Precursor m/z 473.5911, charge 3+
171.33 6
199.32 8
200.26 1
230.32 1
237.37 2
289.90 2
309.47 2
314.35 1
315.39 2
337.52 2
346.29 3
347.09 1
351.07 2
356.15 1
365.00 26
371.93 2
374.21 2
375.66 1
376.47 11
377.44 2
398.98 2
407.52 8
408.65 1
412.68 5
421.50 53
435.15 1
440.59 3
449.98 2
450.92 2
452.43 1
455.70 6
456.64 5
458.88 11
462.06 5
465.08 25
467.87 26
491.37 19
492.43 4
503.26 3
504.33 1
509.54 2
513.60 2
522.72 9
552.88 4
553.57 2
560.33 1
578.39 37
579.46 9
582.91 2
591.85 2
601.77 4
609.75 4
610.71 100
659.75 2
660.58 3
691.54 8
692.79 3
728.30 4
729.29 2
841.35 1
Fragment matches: 376.47 -> y1+; 491.37 -> y2+; 578.39 -> y3+; 289.90 -> y3++; 691.54 -> y4+; 458.88 -> y6++; 660.58 -> y9++; 503.26 -> b4+; 728.30 -> b6+; 365.00 -> b6++; 421.50 -> b7++; 465.08 -> b8++; 522.72 -> b9++; 467.87 -> prec-H2O+++; 377.44 -> y1+ isotope; 492.43 -> y2+ isotope; 579.46 -> y3+ isotope; 729.29 -> b6+ isotope
Potential peptides: {"VHHEPQLSDK(tmt)": "very strong"}
Modified residues: a TMT 6/10/11-plex tag on K10
Molecular formula: C59[13C]4H100N17[15N]O19
Calculated monoisotopic mass: 1417.7517 Da
Share of listed intensity explained: 55%
Cleavages seen: 6 of 9
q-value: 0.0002
Source protein: Calumenin (Calu, O35887)
Residues: 28-37

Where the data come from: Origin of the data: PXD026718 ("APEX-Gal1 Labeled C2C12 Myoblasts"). The sample material stems from Mus musculus. Sample conditions: strain: C2C12; material: myoblast cells; treatment: APEX-galectin-1 proximity labeling; extract: streptavidin enrichment of biotinylated proteins. Proteolysis: trypsin. MS instrument: Orbitrap Fusion | fragmentation: CID. Fragments were measured at unit resolution, so match them within 0.5 m/z.